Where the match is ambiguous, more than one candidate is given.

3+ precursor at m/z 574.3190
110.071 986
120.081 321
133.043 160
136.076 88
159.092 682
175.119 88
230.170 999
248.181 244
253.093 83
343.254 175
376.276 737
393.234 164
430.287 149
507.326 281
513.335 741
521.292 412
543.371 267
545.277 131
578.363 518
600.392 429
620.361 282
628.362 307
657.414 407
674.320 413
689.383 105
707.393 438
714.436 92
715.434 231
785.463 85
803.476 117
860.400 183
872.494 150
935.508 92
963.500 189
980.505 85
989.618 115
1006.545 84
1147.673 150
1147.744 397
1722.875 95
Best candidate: (+229.16)-YQVSWSLDHK(+229.16)
Reliability: secure, 99%
Other contenders: none found
Modifications: a TMT 6/10/11-plex tag on the N-terminus and a TMT 6/10/11-plex tag on K10; Formula: C74[13C]8H123N17[15N]2O21; Precursor error: +0.1 ppm; Intensity explained: 52%; Observed mass: 1719.935 Da; Residues whose order the peaks leave open: W5-S6
Fragment assignments: 376.28 = y1, 513.34 = y2, 628.36 = y3, 393.23 = b1, 521.29 = b2, 620.36 = b3, 707.39 = b4, 980.51 = b6, 689.38 = b4-H2O, 253.09 = int DH, 110.07 = imm H, 136.08 = imm Y, 159.09 = imm W, 230.17 = intact tag

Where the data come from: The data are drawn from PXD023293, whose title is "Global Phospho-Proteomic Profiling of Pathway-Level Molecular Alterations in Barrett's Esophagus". The sample comes from Homo sapiens. The protease used was trypsin. The peptides were measured on Q Exactive HF-X. Processing: isotope clusters collapsed and converted to charge 1; other peaks left as measured.